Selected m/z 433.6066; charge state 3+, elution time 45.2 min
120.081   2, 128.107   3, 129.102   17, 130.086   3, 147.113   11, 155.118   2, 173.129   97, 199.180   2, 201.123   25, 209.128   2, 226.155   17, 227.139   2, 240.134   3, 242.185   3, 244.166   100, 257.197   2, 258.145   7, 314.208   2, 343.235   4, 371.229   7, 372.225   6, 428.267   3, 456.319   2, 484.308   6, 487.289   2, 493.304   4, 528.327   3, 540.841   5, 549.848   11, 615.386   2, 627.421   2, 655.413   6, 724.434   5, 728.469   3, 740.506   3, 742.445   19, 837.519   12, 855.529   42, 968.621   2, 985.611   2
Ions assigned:
mz,ion
147.113,y1
244.166,y2
487.289,y4
615.386,y5
728.469,y6
985.611,y9
493.304,y9 2+
549.848,y10 2+
201.123,b2
314.208,b3
528.327,b10 2+
129.102,y1-H2O
130.086,y1-NH3
226.155,y2-H2O
227.139,y2-NH3
540.841,y10-H2O 2+
173.129,a2
240.134,internal-LSG-H2O
242.185,internal-LK
257.197,internal-KK
258.145,internal-LSG
371.229,internal-LLSG
372.225,internal-KKD
Candidates:
1. SLLSGLLKKDPK (near certain, 99%)
Modifications: none
Calculated monoisotopic mass: 1297.7969 Da
Intensity explained: 74%
From protein: RAC-alpha serine/threonine-protein kinase (AKT1, P31749)
Location: 378-389
Residues the ladder does not order: S1-L2, S4-L6, K9-D10

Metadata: In terms of species, the sample is from Homo sapiens. Digested with trypsin. MS/MS fragmentation: HCD.